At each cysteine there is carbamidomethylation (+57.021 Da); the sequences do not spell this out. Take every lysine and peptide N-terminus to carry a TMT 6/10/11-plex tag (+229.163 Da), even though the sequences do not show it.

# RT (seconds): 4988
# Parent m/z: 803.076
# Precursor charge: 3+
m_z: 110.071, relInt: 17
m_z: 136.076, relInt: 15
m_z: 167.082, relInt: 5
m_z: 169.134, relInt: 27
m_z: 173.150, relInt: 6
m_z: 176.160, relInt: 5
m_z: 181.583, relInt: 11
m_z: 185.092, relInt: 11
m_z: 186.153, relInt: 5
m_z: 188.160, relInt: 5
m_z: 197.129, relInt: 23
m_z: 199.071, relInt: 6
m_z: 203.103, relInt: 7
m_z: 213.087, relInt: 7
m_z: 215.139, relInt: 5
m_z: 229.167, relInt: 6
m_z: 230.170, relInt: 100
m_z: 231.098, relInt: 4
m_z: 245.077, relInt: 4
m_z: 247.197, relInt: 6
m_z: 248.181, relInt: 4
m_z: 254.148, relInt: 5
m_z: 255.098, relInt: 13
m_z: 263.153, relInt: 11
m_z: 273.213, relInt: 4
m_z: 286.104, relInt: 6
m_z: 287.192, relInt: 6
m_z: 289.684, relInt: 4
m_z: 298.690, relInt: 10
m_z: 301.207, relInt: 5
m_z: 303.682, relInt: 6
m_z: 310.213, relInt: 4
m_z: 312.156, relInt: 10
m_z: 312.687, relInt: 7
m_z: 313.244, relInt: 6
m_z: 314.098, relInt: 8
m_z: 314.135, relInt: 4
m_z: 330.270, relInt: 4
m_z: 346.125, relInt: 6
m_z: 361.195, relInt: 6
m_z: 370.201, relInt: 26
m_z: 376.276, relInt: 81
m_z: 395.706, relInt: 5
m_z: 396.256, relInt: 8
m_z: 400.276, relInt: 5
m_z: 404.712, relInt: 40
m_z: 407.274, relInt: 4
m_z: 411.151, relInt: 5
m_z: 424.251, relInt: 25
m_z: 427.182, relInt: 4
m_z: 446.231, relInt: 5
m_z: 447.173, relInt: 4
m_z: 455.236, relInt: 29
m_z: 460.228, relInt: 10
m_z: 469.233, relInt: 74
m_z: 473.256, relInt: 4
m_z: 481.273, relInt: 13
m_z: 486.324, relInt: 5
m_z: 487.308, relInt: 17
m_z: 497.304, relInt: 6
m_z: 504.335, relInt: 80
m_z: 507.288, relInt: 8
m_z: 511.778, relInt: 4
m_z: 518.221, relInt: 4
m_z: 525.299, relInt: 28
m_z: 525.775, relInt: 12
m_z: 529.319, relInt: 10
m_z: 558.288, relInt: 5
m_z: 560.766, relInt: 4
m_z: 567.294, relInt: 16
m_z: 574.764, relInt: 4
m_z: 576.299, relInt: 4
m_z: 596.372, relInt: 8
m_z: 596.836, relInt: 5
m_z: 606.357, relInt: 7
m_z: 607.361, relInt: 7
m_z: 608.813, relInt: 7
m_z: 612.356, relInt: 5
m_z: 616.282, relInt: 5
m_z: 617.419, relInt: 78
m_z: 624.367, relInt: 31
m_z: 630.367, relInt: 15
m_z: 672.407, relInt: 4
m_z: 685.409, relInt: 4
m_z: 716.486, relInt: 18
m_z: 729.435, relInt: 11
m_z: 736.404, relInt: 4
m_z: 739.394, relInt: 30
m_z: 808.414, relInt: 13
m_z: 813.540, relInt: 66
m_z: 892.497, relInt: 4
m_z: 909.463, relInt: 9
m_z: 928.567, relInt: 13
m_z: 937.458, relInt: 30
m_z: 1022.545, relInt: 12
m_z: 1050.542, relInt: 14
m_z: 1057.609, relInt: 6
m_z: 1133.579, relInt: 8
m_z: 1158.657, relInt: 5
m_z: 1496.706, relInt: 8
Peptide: GHTVDS[+79.9663]ELTTEDPVIQK, 99%
Backbone bonds with an ion: 15 of 16
Source protein: Uncharacterized protein (PF3D7_0108300, Q8I259)
Protein's organism: Plasmodium falciparum
Measured neutral mass: 2406.206 Da
Stretches of unproven order: S6-E7
Assignments:
y(1)	376.276
y(2)	504.335
y(3)	617.419
y(4)	716.486
y(5)	813.540
y(5)++	407.274
y(6)	928.567
y(7)	1057.609
y(8)	1158.657
b(1)	287.192
b(2)	424.251
b(3)	525.299
b(3)++	263.153
b(4)	624.367
b(4)++	312.687
b(5)	739.394
b(5)++	370.201
b(7)++	518.221
b(8)++	574.764
y(2)-H2O	486.324
y(2)-NH3	487.308
b(3)-H2O	507.288
b(3)-H2O++	254.148
b(4)-H2O	606.357
b(4)-H2O++	303.682
b(5)-H2O++	361.195
b(6)-H3PO4	808.414
b(6)-H3PO4++	404.712
b(7)-H3PO4	937.458
b(7)-H3PO4++	469.233
b(8)-H3PO4	1050.542
b(8)-H3PO4++	525.775
b(9)-H3PO4++	576.299
b(9)-H2O++	616.282
b(12)-H3PO4	1496.706
a(2)	396.256
a(3)	497.304
a(4)	596.372
internal PV-CO	169.134
internal DP-CO	185.092
internal PV	197.129
internal TT	203.103
internal DP	213.087
internal LT	215.139
internal TE	231.098
internal ED	245.077
internal PVI	310.213
internal DPV	312.156
internal TED	346.125
internal TTED	447.173
imm(H)	110.071
intact tag	230.170

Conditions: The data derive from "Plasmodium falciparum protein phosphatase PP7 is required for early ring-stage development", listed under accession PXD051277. The sample material stems from Plasmodium falciparum 3D7. Sample details: strain: 3D7 DiCre PP7-HA:loxP; material: schizonts (saponin-lysed parasite pellet); medium: RPMI 1640 with Albumax II in human erythrocytes; extract: SMOAC phosphopeptide enrichment, basic reversed-phase fractionation; tmt channels: vehicle (DMSO) vs rapamycin-induced PP7 disruption, 5 each; fraction: fraction 4. Proteins were cut into peptides with trypsin. The spectra come from Orbitrap Eclipse, and fragmentation was by HCD.